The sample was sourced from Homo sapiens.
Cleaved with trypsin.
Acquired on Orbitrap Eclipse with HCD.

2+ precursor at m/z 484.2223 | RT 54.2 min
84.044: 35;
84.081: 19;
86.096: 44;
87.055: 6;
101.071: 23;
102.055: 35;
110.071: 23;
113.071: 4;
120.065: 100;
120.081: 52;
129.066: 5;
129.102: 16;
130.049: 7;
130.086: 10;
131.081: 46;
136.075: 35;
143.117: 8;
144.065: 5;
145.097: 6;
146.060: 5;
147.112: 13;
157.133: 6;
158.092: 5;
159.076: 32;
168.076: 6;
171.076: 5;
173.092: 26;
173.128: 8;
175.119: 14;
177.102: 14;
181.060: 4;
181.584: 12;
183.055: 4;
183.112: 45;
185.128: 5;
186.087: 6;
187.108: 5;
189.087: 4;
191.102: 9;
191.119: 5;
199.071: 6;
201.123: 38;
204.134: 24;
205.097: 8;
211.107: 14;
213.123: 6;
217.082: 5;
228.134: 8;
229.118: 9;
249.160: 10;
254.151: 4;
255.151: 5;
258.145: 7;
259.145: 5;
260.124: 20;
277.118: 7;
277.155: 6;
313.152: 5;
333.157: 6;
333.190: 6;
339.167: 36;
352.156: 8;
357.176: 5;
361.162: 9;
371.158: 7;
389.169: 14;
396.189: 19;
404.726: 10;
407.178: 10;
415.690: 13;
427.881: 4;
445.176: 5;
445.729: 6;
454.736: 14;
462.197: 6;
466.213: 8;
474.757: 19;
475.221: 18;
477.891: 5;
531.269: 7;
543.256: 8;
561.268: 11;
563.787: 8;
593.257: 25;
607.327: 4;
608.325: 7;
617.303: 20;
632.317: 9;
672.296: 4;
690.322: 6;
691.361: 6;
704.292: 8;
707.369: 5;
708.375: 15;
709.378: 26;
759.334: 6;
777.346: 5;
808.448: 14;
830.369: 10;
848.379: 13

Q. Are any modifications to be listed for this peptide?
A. Nope.

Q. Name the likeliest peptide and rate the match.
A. EVQGFESAT
Match probability: 0.99

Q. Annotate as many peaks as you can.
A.
120.065 → y1
120.081 → Imm-F
201.123 → a2
339.167 → b3-H2O
84.044 → Imm-E-H2O
102.055 → a1
173.092 → y2-H2O
593.257 → y6-H2O
101.071 → Imm-Q
260.124 → y3-H2O
396.189 → b4-H2O
475.221 → precursor-H2O++
389.169 → y4-H2O
211.107 → b2-H2O
848.379 → b8
561.268 → b5
407.178 → y4
830.369 → b8-H2O
229.118 → b2
191.102 → y2
543.256 → b5-H2O
759.334 → b7-H2O
462.197 → internal-QGFE
333.157 → internal-QGF
777.346 → b7
357.176 → b3
672.296 → b6-H2O

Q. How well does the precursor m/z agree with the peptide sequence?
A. The m/z should be 484.2220 in theory, so the error is +0.6 ppm.